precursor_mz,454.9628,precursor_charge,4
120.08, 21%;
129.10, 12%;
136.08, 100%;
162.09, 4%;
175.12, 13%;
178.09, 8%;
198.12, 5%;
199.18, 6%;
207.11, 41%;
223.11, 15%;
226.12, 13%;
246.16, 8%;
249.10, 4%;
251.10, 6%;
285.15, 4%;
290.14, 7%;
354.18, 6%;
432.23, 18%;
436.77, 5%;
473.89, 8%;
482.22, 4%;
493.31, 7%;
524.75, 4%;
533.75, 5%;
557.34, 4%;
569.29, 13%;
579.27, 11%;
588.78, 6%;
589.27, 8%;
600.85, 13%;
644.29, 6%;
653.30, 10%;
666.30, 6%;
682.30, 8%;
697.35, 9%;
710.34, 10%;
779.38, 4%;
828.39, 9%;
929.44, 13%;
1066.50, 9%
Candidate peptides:
#1 YSFPQQHTMQHWAR	99%
Error: -2.3 ppm
Matched intensity: 68%
Bond coverage: 10 of 13
Protein: Voltage-dependent calcium channel subunit alpha-2/delta-2 (CACNA2D2, Q9NY47)
Position in protein: 62-75
Organism: Homo sapiens
Residues the ladder does not order: Y1-S2, P4-Q6
Peak labels:
120.08 → immonium F
136.08 → immonium Y
175.12 → y1
198.12 → int. PQ-CO
223.11 → a2
226.12 → int. PQ
246.16 → y2
251.10 → b2
285.15 → y4++
354.18 → int. PQQ
432.23 → y3
473.89 → y11+++
524.75 → y8-H2O++
533.75 → y8++
569.29 → y4
588.78 → y9-H2O++
589.27 → y9-NH3++
653.30 → y10-NH3++
697.35 → y5
710.34 → y11++
828.39 → y6
929.44 → y7
1066.50 → y8

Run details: Material from Homo sapiens was analysed. Sample details: clinical group: histologically normal; time: fetal; material: testis; extract: basic reversed-phase peptide fractionation; method: basic reversed-phase fractionation, LTQ Orbitrap Elite; fraction: 12. Fragmented by HCD.